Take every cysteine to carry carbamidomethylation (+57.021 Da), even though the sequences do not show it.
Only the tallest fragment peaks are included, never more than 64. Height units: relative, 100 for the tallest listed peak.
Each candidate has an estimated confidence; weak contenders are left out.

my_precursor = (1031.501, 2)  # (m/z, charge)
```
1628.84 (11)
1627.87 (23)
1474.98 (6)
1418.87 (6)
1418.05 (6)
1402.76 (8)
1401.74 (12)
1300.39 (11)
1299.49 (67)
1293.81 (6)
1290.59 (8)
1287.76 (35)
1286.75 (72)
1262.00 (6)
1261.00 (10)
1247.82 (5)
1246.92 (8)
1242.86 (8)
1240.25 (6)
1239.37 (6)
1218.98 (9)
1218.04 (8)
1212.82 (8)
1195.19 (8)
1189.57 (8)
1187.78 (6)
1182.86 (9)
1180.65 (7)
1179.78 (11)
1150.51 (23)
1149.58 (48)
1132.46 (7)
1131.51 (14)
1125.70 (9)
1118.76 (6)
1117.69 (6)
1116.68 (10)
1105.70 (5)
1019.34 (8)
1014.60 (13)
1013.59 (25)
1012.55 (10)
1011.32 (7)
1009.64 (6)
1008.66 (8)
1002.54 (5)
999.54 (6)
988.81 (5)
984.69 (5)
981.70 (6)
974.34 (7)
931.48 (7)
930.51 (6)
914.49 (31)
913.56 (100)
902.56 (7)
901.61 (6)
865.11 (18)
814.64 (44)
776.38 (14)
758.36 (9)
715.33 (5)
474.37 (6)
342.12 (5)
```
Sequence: AFDTPEDPYLPNEVLWR (prob. 99%)
Molecular formula: C96H136N22O29
Calculated mass: 2060.9844 Da
Explained intensity: 55%
Cleavages seen: 7 of 16
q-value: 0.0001
Protein match: Asparagine synthetase [glutamine-hydrolyzing] (CHLRE_01g004300v5, A8JG07)
Protein's organism: Chlamydomonas reinhardtii
Stretches of unproven order: A1-D3, P5-E6, Y9-L10, P11-V14, L15-R17
Fragment assignments: 474.37 = y3, 913.56 = y7, 1189.57 = y9, 1286.75 = y10, 1401.74 = y11, 1627.87 = y13, 814.64 = y13²⁺, 865.11 = y14²⁺, 776.38 = b7, 1149.58 = b10, 1008.66 = y8-H2O, 758.36 = b7-H2O, 1131.51 = b10-H2O, 914.49 = y7 13C, 1132.46 = b10-H2O 13C, 1150.51 = b10 13C, 1287.76 = y10 13C, 1402.76 = y11 13C, 1628.84 = y13 13C

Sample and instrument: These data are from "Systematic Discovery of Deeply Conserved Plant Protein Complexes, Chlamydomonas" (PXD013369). Sample source (organism): Chlamydomonas reinhardtii. Conditions of this sample: run type: fraction series; material: whole cells; fraction: 50. Proteins were digested with trypsin. Fragmented using CID. Low-resolution MS/MS; allow 0.5 m/z on fragment masses.